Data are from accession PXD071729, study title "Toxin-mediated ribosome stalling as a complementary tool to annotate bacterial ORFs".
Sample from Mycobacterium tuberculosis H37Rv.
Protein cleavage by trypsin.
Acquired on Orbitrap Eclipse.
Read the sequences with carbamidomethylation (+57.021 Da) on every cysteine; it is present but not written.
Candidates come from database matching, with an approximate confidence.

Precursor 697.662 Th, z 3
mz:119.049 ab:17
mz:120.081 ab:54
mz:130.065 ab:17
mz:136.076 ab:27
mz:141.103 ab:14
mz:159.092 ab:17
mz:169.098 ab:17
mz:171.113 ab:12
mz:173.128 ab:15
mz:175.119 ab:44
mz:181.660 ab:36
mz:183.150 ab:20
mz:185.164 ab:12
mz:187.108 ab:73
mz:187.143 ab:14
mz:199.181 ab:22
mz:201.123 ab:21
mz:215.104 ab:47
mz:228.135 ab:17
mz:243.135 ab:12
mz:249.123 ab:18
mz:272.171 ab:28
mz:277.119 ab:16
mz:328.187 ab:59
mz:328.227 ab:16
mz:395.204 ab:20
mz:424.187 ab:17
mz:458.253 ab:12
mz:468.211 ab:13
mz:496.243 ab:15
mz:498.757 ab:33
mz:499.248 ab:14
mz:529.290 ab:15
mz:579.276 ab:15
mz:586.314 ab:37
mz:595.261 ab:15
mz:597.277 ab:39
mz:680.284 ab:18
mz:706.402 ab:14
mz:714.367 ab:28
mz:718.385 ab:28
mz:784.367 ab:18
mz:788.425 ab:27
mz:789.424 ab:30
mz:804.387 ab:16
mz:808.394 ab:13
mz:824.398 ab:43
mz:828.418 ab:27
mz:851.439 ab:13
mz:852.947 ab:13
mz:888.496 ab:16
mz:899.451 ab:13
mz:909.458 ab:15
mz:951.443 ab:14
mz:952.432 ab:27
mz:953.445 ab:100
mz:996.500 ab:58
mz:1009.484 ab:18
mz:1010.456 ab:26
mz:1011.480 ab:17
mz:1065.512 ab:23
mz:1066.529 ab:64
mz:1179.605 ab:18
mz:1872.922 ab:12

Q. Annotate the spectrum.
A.
y1 175.12
y2 272.17
y3 458.25
y4 529.29
y5 586.31
y6 714.37
y7 828.42
y8 899.45
y9 996.50
y9 2+ 498.76
b2 277.12
b3 424.19
a2 249.12
F immonium 120.08
W immonium 159.09

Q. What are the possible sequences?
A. EFFWVQEEPANQGAWPR (99%)

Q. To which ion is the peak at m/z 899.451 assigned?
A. At m/z 899.451 the ion is y8, which denotes the last 8 residues (ANQGAWPR), charge 1+.

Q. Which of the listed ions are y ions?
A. y1, y2, y3, y4, y5, y6, y7, y8 and y9.

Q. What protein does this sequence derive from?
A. Multifunctional 2-oxoglutarate metabolism enzyme (kgd, P9WIS5), residues 1167 to 1183.

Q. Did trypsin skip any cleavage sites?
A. Zero missed sites.